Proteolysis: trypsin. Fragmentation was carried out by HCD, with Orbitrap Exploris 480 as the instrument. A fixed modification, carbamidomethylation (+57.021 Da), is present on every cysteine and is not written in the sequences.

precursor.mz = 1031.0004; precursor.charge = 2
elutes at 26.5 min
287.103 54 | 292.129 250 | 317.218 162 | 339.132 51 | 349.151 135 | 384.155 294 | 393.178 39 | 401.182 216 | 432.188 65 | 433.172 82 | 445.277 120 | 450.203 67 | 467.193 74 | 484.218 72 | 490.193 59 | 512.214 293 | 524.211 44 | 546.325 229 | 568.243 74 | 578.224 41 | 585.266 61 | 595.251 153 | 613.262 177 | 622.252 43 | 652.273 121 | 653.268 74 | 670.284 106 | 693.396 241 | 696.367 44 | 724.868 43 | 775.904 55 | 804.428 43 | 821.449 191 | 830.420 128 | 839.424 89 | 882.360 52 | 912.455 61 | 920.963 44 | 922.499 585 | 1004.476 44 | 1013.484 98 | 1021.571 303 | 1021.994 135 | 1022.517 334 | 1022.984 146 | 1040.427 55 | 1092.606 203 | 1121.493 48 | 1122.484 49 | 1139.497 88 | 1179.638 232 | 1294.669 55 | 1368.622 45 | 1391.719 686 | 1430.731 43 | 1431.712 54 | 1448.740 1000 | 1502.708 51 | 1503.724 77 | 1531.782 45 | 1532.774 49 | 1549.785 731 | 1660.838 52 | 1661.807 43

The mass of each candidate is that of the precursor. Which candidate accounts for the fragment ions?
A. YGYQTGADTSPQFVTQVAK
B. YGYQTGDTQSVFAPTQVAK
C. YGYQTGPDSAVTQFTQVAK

Which one? C, YGYQTGPDSAVTQFTQVAK. Per candidate, the matched b and y ions number 14 for A, 14 for B and 24 for C.

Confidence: near certain, 99%
Explained peaks: 1448.740: y14, 1549.785: y15, 1391.719: y13, 922.499: y8, 1021.571: y9, 384.155: b3, 512.214: b4, 292.129: internal-YQ, 693.396: y6, 1179.638: y11, 546.325: y5, 1092.606: y10, 821.449: y7, 613.262: b5, 317.218: y3, 595.251: b5-H2O, 349.151: internal-GYQ, 1021.994: prec-H2O^2, 830.420: y16-H2O^2, 652.273: b6-H2O, 445.277: y4, 670.284: b6, 839.424: y16^2, 1139.497: b11, 484.218: a4, 585.266: a5, 1294.669: y12, 1040.427: b10, 1431.712: y14-NH3, 882.360: b8, 1532.774: y15-NH3, 1122.484: b11-NH3, 1121.493: b11-H2O, 1531.782: y15-H2O, 920.963: y17^2, 696.367: y13^2, 1430.731: y14-H2O, 724.868: y14^2, 804.428: y7-NH3, 393.178: internal-YQT